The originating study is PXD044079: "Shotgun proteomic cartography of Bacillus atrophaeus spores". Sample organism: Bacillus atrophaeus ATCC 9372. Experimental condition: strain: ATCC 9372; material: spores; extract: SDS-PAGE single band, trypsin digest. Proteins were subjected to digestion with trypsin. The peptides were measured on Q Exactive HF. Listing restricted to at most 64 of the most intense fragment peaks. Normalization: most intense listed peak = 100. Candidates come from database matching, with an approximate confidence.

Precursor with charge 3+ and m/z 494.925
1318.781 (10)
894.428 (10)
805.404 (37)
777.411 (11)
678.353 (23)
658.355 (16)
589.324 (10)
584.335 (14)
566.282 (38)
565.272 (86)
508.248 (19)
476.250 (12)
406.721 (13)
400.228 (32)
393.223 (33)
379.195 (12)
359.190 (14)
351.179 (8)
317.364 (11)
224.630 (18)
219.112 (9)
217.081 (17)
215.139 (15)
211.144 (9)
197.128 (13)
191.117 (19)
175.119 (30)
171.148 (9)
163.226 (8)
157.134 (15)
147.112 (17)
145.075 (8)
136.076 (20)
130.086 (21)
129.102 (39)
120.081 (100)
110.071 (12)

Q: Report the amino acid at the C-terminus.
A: That is arginine (R).

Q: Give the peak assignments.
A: 120.08 -> imm. F | 136.08 -> imm. Y | 175.12 -> y1 | 191.12 -> int(FA-CO) | 211.14 -> int(PI) | 217.08 -> int(SE) | 219.11 -> int(FA) | 379.20 -> b3 | 393.22 -> y3 | 476.25 -> b4 | 508.25 -> y4 | 565.27 -> y5 | 589.32 -> b5 | 658.36 -> b6-H2O | 678.35 -> y6 | 777.41 -> a7 | 805.40 -> b7 | 894.43 -> y8

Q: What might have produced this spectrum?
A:
1) KYSPISELGDFAR (very strong, 99%)

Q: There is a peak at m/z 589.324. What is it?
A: That's b5 at m/z 589.324, in other words the first 5 residues (KYSPI), charge 1+.

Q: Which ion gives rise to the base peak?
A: Ion imm. F is the peak at m/z 120.081: the immonium ion of phenylalanine.